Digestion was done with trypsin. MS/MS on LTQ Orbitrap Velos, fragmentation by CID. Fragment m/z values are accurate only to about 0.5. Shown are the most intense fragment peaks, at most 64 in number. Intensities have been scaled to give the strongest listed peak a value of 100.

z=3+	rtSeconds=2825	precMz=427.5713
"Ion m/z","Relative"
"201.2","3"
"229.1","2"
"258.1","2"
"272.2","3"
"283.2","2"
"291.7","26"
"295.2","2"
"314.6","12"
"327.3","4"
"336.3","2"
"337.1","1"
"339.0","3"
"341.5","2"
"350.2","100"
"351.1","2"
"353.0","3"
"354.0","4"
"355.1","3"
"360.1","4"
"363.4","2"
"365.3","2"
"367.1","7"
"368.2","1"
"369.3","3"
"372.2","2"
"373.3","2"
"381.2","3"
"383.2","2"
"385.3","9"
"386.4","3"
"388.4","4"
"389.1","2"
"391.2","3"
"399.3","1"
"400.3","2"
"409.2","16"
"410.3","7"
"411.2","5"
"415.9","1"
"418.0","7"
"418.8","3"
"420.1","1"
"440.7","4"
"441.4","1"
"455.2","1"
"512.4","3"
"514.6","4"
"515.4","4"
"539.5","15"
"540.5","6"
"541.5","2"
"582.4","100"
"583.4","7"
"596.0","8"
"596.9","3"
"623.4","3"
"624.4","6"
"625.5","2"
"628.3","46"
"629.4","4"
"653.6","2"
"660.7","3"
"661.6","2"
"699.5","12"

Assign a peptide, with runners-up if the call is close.
AWEQLAPLPQK
Confidence in the match: 0.98

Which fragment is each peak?
372.2 → y3+
582.4 → y5+
291.7 → y5++
327.3 → y6++
512.4 → y9++
515.4 → b4+
628.3 → b5+
314.6 → b5++
699.5 → b6+
350.2 → b6++
583.4 → y5+ isotope
629.4 → b5+ isotope

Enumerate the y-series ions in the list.
y3, y5, y6 and y9.